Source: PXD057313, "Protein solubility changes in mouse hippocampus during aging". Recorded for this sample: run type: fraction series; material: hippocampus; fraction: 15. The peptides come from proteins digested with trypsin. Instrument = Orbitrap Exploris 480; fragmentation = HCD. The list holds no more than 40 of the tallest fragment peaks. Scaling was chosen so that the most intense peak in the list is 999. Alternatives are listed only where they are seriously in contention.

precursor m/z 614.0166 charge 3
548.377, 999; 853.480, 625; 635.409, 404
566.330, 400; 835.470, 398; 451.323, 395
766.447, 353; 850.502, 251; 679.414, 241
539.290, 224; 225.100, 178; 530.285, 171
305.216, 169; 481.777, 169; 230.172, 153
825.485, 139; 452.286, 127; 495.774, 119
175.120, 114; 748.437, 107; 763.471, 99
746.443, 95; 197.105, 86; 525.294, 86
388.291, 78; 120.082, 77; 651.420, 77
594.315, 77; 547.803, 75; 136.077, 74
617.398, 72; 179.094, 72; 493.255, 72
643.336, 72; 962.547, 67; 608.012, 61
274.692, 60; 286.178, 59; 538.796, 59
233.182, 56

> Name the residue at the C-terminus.
K = lysine.

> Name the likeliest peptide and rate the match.
[TMTpro]-FNLSSHSQSPK[TMTpro]
Posterior probability: 99%

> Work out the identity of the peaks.
* 120.082 = imm. F
* 197.105 = internal SH-CO
* 225.100 = internal SH
* 274.692 = y2(2+)
* 305.216 = cleaved tag
* 451.323 = y1
* 452.286 = b1
* 495.774 = b6(2+)
* 530.285 = b7-H2O(2+)
* 539.290 = b7(2+)
* 548.377 = y2
* 566.330 = b2
* 594.315 = b8-H2O(2+)
* 608.012 = p-H2O(3+)
* 617.398 = y3-H2O
* 635.409 = y3
* 651.420 = a3
* 679.414 = b3
* 746.443 = y4-NH3
* 748.437 = b4-H2O
* 763.471 = y4
* 766.447 = b4
* 825.485 = a5
* 835.470 = b5-H2O
* 850.502 = y5
* 853.480 = b5

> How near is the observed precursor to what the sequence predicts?
m/z (calc) = 614.0118; error = +7.8 ppm.

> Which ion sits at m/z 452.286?
The ion b1 accounts for m/z 452.286: the first residue (F), charge 1+.

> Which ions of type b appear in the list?
b1, b2, b3, b4, b5, b6 and b7.